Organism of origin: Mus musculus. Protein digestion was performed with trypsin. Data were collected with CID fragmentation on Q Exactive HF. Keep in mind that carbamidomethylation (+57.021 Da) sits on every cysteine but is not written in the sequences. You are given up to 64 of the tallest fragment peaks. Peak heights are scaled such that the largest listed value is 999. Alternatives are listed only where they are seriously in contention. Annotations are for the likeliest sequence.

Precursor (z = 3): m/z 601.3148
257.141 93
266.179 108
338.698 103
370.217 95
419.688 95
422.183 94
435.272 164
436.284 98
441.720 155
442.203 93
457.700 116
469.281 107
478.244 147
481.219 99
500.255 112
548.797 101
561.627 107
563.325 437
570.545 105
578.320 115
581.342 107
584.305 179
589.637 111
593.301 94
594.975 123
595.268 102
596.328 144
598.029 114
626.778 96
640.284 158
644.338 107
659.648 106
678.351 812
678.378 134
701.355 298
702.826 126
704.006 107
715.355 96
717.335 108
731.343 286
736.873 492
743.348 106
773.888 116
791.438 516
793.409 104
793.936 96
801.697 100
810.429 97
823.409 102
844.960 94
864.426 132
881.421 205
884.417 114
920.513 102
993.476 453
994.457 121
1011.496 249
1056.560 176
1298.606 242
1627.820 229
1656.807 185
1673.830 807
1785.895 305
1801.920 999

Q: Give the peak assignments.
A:
prec 1801.920
y5 678.351
y14 1673.830
y6 791.438
b9-H2O 993.476
y4 563.325
b9 1011.496
y11-H2O 1298.606
b14 1627.820
y14-NH3 1656.807
y3 435.272
b8++ 441.720
b8-H2O 864.426
b9-NH3 994.457
b4-NH3 469.281

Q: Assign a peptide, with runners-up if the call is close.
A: KPLFHGDSEIDQLFR
Est. probability: 0.99
Alternatives: none

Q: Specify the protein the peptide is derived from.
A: Cyclin-dependent kinase 1 (Cdk1, P11440), residues 201 to 215 (not unique: other genes encoding it, 1).

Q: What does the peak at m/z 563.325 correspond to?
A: At m/z 563.325 the ion is y4, which denotes the last 4 residues (QLFR), charge 1+.